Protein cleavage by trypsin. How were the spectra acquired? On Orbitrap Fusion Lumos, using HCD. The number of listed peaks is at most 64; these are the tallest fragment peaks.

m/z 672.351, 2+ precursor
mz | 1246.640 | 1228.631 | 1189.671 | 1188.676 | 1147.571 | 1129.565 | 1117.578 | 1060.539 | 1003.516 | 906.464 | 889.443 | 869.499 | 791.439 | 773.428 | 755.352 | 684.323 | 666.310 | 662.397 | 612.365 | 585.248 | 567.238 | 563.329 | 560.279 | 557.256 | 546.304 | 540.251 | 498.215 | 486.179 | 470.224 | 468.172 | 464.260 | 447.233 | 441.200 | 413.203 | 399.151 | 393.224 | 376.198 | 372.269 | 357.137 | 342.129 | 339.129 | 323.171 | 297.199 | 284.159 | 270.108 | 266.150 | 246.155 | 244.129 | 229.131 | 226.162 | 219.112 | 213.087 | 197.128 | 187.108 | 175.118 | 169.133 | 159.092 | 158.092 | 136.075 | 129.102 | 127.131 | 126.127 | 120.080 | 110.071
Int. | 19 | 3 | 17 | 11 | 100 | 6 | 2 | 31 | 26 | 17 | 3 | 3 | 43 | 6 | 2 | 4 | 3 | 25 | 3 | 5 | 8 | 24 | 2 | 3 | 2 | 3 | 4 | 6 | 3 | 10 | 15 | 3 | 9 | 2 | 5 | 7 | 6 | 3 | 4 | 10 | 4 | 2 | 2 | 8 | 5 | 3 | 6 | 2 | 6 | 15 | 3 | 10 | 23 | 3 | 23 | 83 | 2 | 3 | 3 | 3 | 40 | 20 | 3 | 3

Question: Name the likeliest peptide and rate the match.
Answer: PVSGPDEVVAFAR
Confidence: 0.99
Not ruled out: none found

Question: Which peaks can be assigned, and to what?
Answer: F immonium at 120.080, y1-NH3 at 158.092, a2 at 169.133, y1 at 175.118, int(VS) at 187.108, b2 at 197.128, int(PD) at 213.087, int(AF) at 219.112, y2-NH3 at 229.131, int(VSG) at 244.129, y2 at 246.155, b3-H2O at 266.150, int(GPD) at 270.108, b3 at 284.159, b4-H2O at 323.171, int(PDE) at 342.129, int(SGPD) at 357.137, y3-NH3 at 376.198, y3 at 393.224, int(GPDE) at 399.151, int(PDEV) at 441.200, y4-NH3 at 447.233, y4 at 464.260, y5-NH3 at 546.304, y5 at 563.329, y6 at 662.397, y7-H2O at 773.428, y7 at 791.439, y8-NH3 at 889.443, y8 at 906.464, y9 at 1003.516, y10 at 1060.539, y11-H2O at 1129.565, y11 at 1147.571, y12-H2O at 1228.631, y12 at 1246.640

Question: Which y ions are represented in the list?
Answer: y1, y2, y3, y4, y5, y6, y7, y8, y9, y10, y11 and y12.

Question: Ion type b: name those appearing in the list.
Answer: b2 and b3.

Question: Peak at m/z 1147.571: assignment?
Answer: For m/z 1147.571, the assignment is y11: the last 11 residues (SGPDEVVAFAR), charge 1+.